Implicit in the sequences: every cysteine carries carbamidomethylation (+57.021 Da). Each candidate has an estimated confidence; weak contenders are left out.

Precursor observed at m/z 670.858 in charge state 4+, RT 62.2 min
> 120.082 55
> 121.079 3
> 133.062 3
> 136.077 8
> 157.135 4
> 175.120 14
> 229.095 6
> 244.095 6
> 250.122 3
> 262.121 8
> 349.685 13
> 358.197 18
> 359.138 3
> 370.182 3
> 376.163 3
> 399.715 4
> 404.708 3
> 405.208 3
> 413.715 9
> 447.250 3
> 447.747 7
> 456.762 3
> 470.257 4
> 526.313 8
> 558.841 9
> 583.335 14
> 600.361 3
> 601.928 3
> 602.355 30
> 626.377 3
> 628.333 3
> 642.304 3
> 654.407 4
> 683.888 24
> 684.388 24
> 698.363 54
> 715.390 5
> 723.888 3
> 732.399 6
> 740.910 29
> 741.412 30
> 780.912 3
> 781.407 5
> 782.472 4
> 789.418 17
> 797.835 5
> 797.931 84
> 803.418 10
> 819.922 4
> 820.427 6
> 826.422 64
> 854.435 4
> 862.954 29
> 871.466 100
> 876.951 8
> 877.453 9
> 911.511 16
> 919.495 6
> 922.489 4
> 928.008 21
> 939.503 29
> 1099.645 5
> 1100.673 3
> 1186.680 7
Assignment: ALRGGAGDQLFNNYSGFLQNLIRR
Confidence: 90%
Also possible: none found
PTMs: none
Molecular formula: C118H186N38O34
Theoretical neutral mass: 2679.3994 Da
Bonds covered: 11 of 23
Order taken from the database: A1-A6, G16-R23
Assigned peaks: 175.120 [y1]; 558.841 [y9²⁺]; 602.355 [y10²⁺]; 683.888 [y11²⁺]; 740.910 [y12²⁺]; 797.931 [y13²⁺]; 871.466 [y14²⁺]; 928.008 [y15²⁺]; 526.313 [b6]; 583.335 [b7]; 698.363 [b8]; 349.685 [b8²⁺]; 826.422 [b9]; 413.715 [b9²⁺]; 939.503 [b10]; 470.257 [b10²⁺]; 654.407 [y5-NH3]; 782.472 [y6-NH3]; 1099.645 [y9-NH3]; 1186.680 [y10-NH3]; 732.399 [y12-NH3²⁺]; 789.418 [y13-NH3²⁺]; 862.954 [y14-NH3²⁺]; 919.495 [y15-NH3²⁺]; 404.708 [b9-H2O²⁺]; 157.135 [a2]; 911.511 [a10]; 229.095 [int. NN]; 244.095 [int. DQ]; 262.121 [int. FN]; 376.163 [int. FNN]; 120.082 [imm. F]; 136.077 [imm. Y]; 405.208 [b9-H2O²⁺ isotope]; 684.388 [y11²⁺ isotope]; 741.412 [y12²⁺ isotope]

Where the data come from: Proteins were subjected to digestion with trypsin. Spectra were recorded on Orbitrap Exploris 480 using HCD fragmentation.